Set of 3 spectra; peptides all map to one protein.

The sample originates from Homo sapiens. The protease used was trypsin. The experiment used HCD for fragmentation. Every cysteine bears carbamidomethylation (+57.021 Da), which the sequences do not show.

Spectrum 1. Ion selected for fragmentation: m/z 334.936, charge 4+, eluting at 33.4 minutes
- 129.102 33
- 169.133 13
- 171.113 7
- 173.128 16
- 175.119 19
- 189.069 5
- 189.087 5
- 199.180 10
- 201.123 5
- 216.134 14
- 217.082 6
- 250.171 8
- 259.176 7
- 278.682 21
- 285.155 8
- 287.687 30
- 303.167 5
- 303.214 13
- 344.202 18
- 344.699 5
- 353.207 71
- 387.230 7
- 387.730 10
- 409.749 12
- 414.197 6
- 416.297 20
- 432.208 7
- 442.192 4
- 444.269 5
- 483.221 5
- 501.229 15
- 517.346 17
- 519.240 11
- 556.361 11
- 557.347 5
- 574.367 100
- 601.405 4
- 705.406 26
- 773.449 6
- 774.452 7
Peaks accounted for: {"y5": 574.37, "y6^2": 353.21, "y5^2": 287.69, "y6": 705.41, "y5-H2O^2": 278.68, "y3": 416.30, "y1": 175.12, "y6-H2O^2": 344.20, "y4": 517.35, "int(SL-CO)": 173.13, "b5-H2O": 501.23, "b2": 216.13, "y2": 303.21, "y7^2": 409.75, "y5-H2O": 556.36, "b5": 519.24, "b3-H2O": 285.16, "y4-H2O^2": 250.17, "y4^2": 259.18, "b4": 432.21, "int(SE)": 217.08, "b4-H2O": 414.20, "int(SE-CO)": 189.09, "b3": 303.17, "int(MG)": 189.07, "int(SL)": 201.12}
Candidate sequences:
1) SKSESLMGTLKR [99%]

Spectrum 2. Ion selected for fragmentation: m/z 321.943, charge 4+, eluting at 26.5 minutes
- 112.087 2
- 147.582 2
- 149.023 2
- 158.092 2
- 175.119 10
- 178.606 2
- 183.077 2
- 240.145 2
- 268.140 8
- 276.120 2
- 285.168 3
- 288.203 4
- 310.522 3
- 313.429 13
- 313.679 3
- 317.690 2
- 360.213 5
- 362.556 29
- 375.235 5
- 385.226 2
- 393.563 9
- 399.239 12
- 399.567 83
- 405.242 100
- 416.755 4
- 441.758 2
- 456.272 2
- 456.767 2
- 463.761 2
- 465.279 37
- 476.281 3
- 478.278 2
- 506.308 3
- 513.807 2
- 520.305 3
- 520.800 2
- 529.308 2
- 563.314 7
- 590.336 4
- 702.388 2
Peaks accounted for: {"b7^2": 405.24, "y8^2": 465.28, "y9^3": 362.56, "y1": 175.12, "y5": 563.31, "y3": 375.24, "y6^2": 360.21, "y2": 288.20, "y7^2": 416.76, "y8^3": 310.52, "int(QR)": 285.17, "y4": 476.28, "b3^2": 178.61, "y8-NH3^2": 456.77, "int(STS)": 276.12, "y1-NH3": 158.09, "b2-NH3": 183.08, "y8-H2O^2": 456.27, "imm(R-NH3)": 112.09, "y6-NH3": 702.39}
Candidate sequences:
1) AQRPIRSTSLR [99%]

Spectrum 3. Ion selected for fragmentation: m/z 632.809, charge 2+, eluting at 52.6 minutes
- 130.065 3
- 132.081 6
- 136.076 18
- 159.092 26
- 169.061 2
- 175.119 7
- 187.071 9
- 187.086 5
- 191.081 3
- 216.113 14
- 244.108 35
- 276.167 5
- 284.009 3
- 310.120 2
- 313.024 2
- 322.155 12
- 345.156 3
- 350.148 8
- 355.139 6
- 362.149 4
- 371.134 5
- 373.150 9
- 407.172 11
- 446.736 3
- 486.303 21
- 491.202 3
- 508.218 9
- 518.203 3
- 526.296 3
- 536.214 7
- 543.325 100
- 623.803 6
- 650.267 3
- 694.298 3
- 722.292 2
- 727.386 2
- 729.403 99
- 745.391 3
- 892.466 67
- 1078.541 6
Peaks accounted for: {"y5": 543.33, "y6": 729.40, "y7": 892.47, "int(GW)": 244.11, "imm(W)": 159.09, "y4": 486.30, "imm(Y)": 136.08, "int(GW-CO)": 216.11, "int(WY-CO)": 322.16, "int(GWY)": 407.17, "b2": 187.07, "b3": 373.15, "a4": 508.22, "int(WY)": 350.15, "b4": 536.21, "y1": 175.12, "precursor-H2O^2": 623.80, "b3-H2O": 355.14, "y8": 1078.54, "y2": 276.17, "a3": 345.16, "a5": 694.30, "b4-H2O": 518.20, "y7^2": 446.74, "y5-NH3": 526.30, "b5": 722.29, "b2-H2O": 169.06}
Candidate sequences:
1) Q[+0.9840]GWYWGPITR [99%]

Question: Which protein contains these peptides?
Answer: Suppressor of cytokine signaling 6 (SOCS6, O14544).

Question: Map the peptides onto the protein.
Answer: SKSESLMGTLKR (68-79), AQRPIRSTSLR (118-128), QGWYWGPITR (382-391).

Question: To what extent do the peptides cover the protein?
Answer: 33 of 535 residues; coverage 6%.